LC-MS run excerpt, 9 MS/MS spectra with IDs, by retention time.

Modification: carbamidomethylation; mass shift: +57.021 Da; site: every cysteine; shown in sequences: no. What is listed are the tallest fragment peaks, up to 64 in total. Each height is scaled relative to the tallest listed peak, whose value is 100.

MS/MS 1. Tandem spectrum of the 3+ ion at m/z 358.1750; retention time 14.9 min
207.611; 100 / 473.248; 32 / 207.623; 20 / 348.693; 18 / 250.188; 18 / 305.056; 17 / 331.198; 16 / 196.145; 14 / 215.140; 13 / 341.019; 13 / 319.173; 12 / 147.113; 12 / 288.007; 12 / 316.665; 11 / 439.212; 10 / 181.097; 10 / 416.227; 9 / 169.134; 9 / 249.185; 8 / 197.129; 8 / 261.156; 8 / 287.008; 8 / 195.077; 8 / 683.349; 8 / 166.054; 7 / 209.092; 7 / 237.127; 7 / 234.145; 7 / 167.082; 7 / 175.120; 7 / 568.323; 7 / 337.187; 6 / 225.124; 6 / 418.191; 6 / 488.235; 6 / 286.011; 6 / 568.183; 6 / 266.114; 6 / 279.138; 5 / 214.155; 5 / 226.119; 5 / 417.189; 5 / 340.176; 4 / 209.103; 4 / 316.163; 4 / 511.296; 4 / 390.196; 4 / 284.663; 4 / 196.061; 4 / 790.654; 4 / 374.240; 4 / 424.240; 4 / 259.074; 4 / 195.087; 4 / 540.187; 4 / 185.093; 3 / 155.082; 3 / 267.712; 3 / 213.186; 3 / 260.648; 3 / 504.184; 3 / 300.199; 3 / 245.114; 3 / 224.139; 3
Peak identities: 147.113 = y1, 215.140 = a2, 225.124 = b2-H2O, 261.156 = y2, 284.663 = y5++, 374.240 = y3, 511.296 = y4, 568.323 = y5, 683.349 = y6
Likeliest peptide: LEM[+15.9949]DGHLNK
Conf.: 90%
Molecular formula: C44H73N13O16S
Monoisotopic mass: 1071.5019 Da
Mass error: +1.2 ppm
Taxon: Mus musculus
Order not shown by the fragments: L1-M3

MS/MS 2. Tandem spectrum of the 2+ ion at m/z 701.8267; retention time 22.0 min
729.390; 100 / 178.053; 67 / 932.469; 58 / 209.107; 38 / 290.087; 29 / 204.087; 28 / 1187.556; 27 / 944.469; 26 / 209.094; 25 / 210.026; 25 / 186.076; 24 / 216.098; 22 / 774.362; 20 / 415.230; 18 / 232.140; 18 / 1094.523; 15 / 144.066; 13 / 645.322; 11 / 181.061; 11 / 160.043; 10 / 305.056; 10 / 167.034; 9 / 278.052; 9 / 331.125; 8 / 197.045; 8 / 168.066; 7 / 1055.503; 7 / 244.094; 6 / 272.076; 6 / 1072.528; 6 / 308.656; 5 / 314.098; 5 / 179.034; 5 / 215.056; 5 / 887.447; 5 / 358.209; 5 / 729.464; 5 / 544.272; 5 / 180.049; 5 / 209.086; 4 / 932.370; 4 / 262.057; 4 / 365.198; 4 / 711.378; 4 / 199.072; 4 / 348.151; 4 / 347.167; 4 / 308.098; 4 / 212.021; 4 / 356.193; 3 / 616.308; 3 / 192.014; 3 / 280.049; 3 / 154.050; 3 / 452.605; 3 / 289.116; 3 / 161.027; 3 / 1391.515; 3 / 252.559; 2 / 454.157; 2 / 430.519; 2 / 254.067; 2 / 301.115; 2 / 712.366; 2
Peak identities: 199.072 = b2-NH3, 216.098 = b2, 301.115 = DQG internal, 314.098 = b3-NH3, 331.125 = b3, 358.209 = y3, 415.230 = y4, 544.272 = y5, 645.322 = y6, 774.362 = y7, 887.447 = y8, 944.469 = y9, 1055.503 = y10-NH3, 1072.528 = y10, 1187.556 = y11
Likeliest peptide: SQDQGIETEGPNK
Conf.: 99%
Molecular formula: C56H91N17O25
Monoisotopic mass: 1401.6372 Da
Mass error: +1.2 ppm
Taxon: Mus musculus
Order not shown by the fragments: S1-Q2, P11-K13

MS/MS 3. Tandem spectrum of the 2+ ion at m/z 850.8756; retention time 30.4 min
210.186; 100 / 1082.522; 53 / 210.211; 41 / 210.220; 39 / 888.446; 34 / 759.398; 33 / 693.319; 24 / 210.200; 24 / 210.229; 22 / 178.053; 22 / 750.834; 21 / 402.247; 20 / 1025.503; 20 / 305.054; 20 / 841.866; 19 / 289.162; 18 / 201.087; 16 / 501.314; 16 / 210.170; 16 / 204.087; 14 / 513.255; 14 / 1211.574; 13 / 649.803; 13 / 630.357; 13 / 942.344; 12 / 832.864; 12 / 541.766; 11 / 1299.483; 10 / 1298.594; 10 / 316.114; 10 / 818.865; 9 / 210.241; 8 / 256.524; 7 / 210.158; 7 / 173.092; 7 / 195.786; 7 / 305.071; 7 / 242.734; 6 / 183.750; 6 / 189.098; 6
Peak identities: 173.092 = a2, 201.087 = b2, 289.162 = y3, 316.114 = b3, 402.247 = y4, 501.314 = y5, 513.255 = y9++, 541.766 = y10++, 630.357 = y6, 649.803 = y12++, 693.319 = y13++, 750.834 = y14++, 759.398 = y7, 841.866 = precursor-H2O++, 888.446 = y8, 942.344 = b9, 1025.503 = y9, 1082.522 = y10, 1211.574 = y11, 1298.594 = y12
Likeliest peptide: AEDSSEGHEEEVLGGR
Conf.: 99%
Molecular formula: C67H105N21O31
Monoisotopic mass: 1699.7285 Da
Mass error: +4.8 ppm
Taxon: Mus musculus
Order not shown by the fragments: A1-E2, G14-R16

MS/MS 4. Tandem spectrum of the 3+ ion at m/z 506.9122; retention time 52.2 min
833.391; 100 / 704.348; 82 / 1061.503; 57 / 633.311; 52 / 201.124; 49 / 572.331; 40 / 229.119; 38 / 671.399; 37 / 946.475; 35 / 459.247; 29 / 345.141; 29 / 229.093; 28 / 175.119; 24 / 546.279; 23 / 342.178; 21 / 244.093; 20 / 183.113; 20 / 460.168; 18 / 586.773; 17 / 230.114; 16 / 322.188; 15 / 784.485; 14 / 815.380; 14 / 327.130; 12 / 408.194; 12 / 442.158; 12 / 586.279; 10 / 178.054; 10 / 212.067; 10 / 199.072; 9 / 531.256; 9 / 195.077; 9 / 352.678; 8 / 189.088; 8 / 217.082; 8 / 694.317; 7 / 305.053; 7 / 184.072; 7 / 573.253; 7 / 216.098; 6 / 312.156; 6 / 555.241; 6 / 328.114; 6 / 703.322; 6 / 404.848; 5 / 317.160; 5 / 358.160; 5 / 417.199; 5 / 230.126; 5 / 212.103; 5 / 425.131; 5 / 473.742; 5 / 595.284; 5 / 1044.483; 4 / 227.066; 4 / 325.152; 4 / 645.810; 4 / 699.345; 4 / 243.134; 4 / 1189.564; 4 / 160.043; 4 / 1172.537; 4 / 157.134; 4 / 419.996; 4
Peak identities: 175.119 = y1, 189.088 = DT-CO internal, 199.072 = DT-H2O internal, 201.124 = a2, 212.103 = TQ-H2O internal, 216.098 = QD-CO internal, 217.082 = DT internal, 229.119 = b2, 230.114 = TQ internal, 230.126 = y3++, 243.134 = IE internal, 244.093 = QD internal, 312.156 = b3-H2O, 317.160 = y5++, 322.188 = y2, 327.130 = DTQ-H2O internal, 345.141 = DTQ internal, 352.678 = y6++, 358.160 = DIE internal, 408.194 = y7-H2O++, 417.199 = y7++, 459.247 = y3, 460.168 = DTQD internal, 473.742 = y8++, 531.256 = y9++, 546.279 = y4, 555.241 = b5-H2O, 573.253 = b5, 586.279 = y10-H2O++, 586.773 = y10-NH3++, 595.284 = y10++, 633.311 = y5, 645.810 = y11++, 694.317 = y12-H2O++, 703.322 = y12++, 704.348 = y6, 815.380 = b7, 833.391 = y7, 946.475 = y8, 1044.483 = y9-NH3, 1061.503 = y9, 1172.537 = y10-NH3, 1189.564 = y10
Likeliest peptide: IDTQDIEASSHFR
Conf.: 99%
Molecular formula: C64H99N19O24
Monoisotopic mass: 1517.7110 Da
Mass error: +2.5 ppm
Taxon: Mus musculus
Order not shown by the fragments: none

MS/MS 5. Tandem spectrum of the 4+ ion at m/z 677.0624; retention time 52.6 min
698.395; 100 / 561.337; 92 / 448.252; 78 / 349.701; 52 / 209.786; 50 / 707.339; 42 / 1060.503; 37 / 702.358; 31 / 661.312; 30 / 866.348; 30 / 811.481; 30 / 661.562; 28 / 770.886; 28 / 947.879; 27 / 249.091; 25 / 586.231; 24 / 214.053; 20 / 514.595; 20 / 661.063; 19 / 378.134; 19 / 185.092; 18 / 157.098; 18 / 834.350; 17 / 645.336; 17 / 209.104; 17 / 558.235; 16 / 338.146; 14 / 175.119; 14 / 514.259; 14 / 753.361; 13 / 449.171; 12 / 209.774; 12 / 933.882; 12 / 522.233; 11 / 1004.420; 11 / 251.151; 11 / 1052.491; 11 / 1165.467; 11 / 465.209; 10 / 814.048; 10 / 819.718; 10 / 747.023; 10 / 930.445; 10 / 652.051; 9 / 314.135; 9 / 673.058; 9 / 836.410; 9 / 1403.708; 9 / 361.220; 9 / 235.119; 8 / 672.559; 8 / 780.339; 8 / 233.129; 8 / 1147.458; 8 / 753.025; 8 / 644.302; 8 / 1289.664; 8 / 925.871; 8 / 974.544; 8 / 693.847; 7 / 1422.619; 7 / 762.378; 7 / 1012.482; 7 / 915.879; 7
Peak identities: 175.119 = y1, 185.092 = b2-CH4SO, 209.104 = AH internal, 235.119 = HP internal, 249.091 = b2, 251.151 = LH internal, 314.135 = b3-CH4SO, 338.146 = EAH internal, 349.701 = y6++, 361.220 = y3, 378.134 = b3, 448.252 = y4, 449.171 = b4, 514.259 = y13+++, 514.595 = y13+++ isotope, 522.233 = b5-CH4SO, 558.235 = a5, 561.337 = y5, 586.231 = b5, 645.336 = y11++, 661.063 = precursor-CH4SO++++, 661.312 = precursor-CH4SO++++ isotope, 661.562 = precursor-CH4SO++++ 2nd isotope, 672.559 = precursor-H2O++++, 693.847 = y12-NH3++, 698.395 = y6, 702.358 = y12++, 707.339 = y18+++, 753.025 = y19+++, 753.361 = y19+++ isotope, 762.378 = y13-NH3++, 770.886 = y13++, 811.481 = y7, 819.718 = y21+++, 836.410 = y14++, 866.348 = b15++, 930.445 = y16++, 947.879 = b16++, 974.544 = y8, 1004.420 = b17++, 1060.503 = y18++, 1147.458 = b10-H2O, 1165.467 = b10, 1289.664 = y11, 1403.708 = y12
Likeliest peptide: TM[+15.9949]EAHPYSTMHNSNNYLHLSVSR
Conf.: 99%
Molecular formula: C114H173N35O38S2
Monoisotopic mass: 2704.2122 Da
Mass error: +3.1 ppm
Taxon: Mus musculus
Order not shown by the fragments: T1-M2, P6-Y7, S8-T9, S13-N15, V21-S22

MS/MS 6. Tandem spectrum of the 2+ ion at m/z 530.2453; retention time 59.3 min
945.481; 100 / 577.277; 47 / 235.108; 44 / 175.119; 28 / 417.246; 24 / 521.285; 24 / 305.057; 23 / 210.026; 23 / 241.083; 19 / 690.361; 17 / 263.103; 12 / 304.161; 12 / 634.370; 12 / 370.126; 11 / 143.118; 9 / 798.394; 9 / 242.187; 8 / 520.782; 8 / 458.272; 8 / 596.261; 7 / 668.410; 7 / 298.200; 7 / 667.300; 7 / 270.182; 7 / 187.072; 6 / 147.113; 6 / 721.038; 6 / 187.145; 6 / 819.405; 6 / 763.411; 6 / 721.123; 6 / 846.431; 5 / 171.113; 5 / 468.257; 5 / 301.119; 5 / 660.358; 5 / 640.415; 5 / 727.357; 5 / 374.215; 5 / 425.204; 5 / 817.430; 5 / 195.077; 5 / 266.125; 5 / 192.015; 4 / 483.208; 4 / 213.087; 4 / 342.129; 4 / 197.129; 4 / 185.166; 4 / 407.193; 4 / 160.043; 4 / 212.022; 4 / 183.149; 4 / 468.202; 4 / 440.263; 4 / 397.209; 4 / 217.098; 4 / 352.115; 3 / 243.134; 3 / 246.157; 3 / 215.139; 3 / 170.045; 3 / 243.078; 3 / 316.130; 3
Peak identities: 175.119 = y1, 213.087 = a2, 241.083 = b2, 304.161 = y2, 342.129 = a3, 352.115 = b3-H2O, 370.126 = b3, 417.246 = y3, 483.208 = b4, 577.277 = y4, 690.361 = y5, 819.405 = y6
Likeliest peptide: [-17.0265]-QEELCLER
Conf.: 99%
Molecular formula: C43H70N12O17S
Monoisotopic mass: 1058.4703 Da
Mass error: +5.5 ppm
Taxon: Mus musculus
Order not shown by the fragments: Q1-E2

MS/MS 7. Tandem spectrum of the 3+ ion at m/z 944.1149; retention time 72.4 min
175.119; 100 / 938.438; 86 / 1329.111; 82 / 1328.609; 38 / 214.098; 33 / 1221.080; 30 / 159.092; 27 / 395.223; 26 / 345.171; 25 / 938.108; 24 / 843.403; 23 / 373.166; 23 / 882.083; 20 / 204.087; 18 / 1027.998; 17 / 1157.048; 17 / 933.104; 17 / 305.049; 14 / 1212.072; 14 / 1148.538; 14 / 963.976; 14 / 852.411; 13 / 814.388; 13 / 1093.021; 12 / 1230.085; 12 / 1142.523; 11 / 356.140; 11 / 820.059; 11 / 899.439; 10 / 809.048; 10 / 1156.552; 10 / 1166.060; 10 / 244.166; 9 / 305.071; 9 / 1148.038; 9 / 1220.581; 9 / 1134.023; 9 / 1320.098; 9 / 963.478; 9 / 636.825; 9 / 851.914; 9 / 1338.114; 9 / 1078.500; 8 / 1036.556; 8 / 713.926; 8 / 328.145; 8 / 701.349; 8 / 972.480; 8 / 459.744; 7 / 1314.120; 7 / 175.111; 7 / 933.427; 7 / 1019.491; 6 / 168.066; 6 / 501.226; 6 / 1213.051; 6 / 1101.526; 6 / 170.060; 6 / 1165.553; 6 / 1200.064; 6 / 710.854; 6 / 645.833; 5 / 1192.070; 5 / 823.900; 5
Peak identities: 159.092 = W immonium, 175.119 = y1, 345.171 = a2, 373.166 = b2, 395.223 = y6++, 459.744 = y7++, 501.226 = b3, 636.825 = y10-H2O++, 645.833 = y10++, 701.349 = y11-H2O++, 814.388 = y13-H2O++, 820.059 = y20+++, 843.403 = y14-NH3++, 851.914 = y14++, 852.411 = y14++ isotope, 882.083 = y21+++, 938.108 = precursor-H2O+++, 938.438 = precursor-NH3+++, 963.478 = y16-H2O++, 963.976 = y16-NH3++, 972.480 = y16++, 1027.998 = y17-H2O++, 1093.021 = y18-NH3++, 1101.526 = y18++, 1156.552 = y19-H2O++, 1157.048 = y19-NH3++, 1165.553 = y19++, 1166.060 = y19++ isotope, 1220.581 = y20-H2O++, 1221.080 = y20-NH3++, 1314.120 = y21-NH3++, 1320.098 = b21-NH3++, 1328.609 = b21++, 1329.111 = b21++ isotope
Likeliest peptide: WWQQEEQLGPEESREEVRFPDR
Conf.: 90%
Molecular formula: C124H180N36O41
Monoisotopic mass: 2829.3107 Da
Mass error: +4.3 ppm
Taxon: Mus musculus
Order not shown by the fragments: Q7-L8, G9-E12, S13-E15, V17-D21

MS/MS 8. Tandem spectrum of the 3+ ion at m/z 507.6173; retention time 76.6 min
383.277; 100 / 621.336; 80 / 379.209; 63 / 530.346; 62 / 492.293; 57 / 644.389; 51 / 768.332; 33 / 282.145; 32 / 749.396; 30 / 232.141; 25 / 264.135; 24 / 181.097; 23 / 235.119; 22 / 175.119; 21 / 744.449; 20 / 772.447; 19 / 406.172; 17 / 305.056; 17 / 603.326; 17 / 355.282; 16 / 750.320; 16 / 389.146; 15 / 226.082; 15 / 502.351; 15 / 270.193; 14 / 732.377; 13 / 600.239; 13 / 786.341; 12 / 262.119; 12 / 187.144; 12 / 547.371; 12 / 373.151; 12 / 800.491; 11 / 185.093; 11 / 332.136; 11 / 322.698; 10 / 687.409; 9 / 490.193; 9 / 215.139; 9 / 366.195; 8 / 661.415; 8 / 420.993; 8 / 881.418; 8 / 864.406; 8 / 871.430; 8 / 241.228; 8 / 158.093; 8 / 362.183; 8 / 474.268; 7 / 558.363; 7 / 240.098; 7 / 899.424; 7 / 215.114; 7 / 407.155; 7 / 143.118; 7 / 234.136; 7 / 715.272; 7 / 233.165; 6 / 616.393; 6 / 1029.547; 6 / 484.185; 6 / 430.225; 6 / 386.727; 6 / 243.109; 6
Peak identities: 158.093 = y1-NH3, 175.119 = y1, 215.114 = y2-NH3, 232.141 = y2, 243.109 = NQ internal, 262.119 = FN internal, 270.193 = b2, 322.698 = b5++, 355.282 = a3, 362.183 = y3-NH3, 366.195 = y6-H2O++, 379.209 = y3, 383.277 = b3, 386.727 = b6++, 430.225 = y7-H2O++, 492.293 = y4, 502.351 = a4, 530.346 = b4, 603.326 = y5-H2O, 616.393 = a5, 621.336 = y5, 644.389 = b5, 744.449 = a6, 749.396 = y6, 772.447 = b6, 1029.547 = b8
Likeliest peptide: RILFNQQELFGR
Conf.: 99%
Molecular formula: C69H109N21O18
Monoisotopic mass: 1519.8259 Da
Mass error: +2.7 ppm
Taxon: Mus musculus
Order not shown by the fragments: R1-I2

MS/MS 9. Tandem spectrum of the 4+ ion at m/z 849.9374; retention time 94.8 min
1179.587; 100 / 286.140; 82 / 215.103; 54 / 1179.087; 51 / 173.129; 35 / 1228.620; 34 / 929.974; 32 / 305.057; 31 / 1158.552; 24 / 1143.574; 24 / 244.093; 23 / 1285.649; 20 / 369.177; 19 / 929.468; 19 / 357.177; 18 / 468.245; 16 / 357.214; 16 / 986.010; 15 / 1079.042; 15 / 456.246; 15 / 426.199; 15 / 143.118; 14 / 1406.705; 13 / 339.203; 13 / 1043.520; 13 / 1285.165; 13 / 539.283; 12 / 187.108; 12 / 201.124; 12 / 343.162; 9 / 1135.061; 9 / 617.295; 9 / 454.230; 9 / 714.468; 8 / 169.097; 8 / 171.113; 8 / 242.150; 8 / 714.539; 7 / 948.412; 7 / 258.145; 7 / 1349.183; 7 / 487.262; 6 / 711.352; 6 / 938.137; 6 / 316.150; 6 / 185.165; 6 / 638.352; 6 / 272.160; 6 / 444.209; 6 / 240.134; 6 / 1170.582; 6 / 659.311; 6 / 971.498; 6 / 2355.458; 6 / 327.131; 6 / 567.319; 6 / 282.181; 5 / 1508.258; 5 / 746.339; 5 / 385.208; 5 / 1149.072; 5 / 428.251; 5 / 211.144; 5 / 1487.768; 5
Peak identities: 143.118 = AV-CO internal, 171.113 = AV internal, 173.129 = VT-CO internal, 187.108 = a2, 201.124 = VT internal, 211.144 = LP internal, 215.103 = b2, 242.150 = GAL internal, 244.093 = DGA internal, 258.145 = a3, 272.160 = AVT internal, 286.140 = b3, 316.150 = TVD internal, 343.162 = VDGA internal, 357.177 = DGAL internal, 357.214 = a4, 385.208 = b4, 454.230 = y4, 468.245 = b5-H2O, 567.319 = b6-H2O, 617.295 = y5, 746.339 = y6, 929.468 = y16++, 929.974 = y16++ isotope, 938.137 = y26+++, 948.412 = y8, 986.010 = y17++, 1043.520 = y18++, 1079.042 = y19++, 1135.061 = y20-NH3++, 1143.574 = y20++, 1158.552 = y10, 1170.582 = y21-NH3++, 1179.087 = y21++, 1179.587 = y21++ isotope, 1228.620 = y22++, 1285.165 = y23++, 1349.183 = y25++, 1406.705 = y26++
Likeliest peptide: VDAVTVDGALVAEADLPHHSLKPIMAEYYGSK
Conf.: 99%
Molecular formula: C152H238N38O48S
Monoisotopic mass: 3395.7071 Da
Mass error: +3.9 ppm
Taxon: Mus musculus
Order not shown by the fragments: V1-D2, T5-V6, G8-A9, P17-K22, P23-I24, M25-A26, Y29-K32

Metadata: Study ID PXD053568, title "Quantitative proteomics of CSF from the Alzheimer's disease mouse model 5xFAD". Biological source: Mus musculus. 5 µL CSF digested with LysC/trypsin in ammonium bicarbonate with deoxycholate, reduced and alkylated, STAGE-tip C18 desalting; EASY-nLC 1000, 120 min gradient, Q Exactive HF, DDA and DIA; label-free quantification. Sample conditions: material: cerebrospinal fluid. Proteolytic enzyme: trypsin. Recorded with HCD fragmentation (instrument: Q Exactive HF).